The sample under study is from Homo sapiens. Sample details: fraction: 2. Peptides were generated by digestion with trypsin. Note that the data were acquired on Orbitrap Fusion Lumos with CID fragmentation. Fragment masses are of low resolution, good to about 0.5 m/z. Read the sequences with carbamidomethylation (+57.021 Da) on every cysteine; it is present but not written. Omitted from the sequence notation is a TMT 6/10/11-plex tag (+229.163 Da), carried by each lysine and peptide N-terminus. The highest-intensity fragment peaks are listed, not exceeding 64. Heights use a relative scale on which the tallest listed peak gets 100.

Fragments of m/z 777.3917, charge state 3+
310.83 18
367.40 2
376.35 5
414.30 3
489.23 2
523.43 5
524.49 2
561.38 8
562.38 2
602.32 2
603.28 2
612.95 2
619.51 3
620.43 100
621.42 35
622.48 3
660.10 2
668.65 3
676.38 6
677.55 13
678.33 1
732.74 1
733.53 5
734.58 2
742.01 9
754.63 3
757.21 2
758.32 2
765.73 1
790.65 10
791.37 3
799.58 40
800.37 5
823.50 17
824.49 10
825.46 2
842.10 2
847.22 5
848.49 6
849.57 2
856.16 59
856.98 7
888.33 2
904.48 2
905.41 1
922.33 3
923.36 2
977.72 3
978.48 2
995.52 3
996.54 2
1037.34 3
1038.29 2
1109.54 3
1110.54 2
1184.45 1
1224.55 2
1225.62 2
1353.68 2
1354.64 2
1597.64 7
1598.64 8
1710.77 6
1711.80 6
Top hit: ALFDFNGNDEEDLPFK isolated at M+1 90%
Theoretical neutral mass: 2328.1680 Da | Bonds covered: 9 of 15 | Residues the ladder does not order: A1-L2, N6-E11
What each peak is: 310.83 y3^2+, 367.40 y4^2+, 376.35 y1, 414.30 b2, 523.43 y2, 524.49 y2 isotope, 561.38 b3, 562.38 b3 isotope, 620.43 y3, 621.42 y3 isotope, 676.38 b4, 733.53 y4, 734.58 y4 isotope, 823.50 b5, 824.49 b5 isotope, 848.49 y5, 849.57 y5 isotope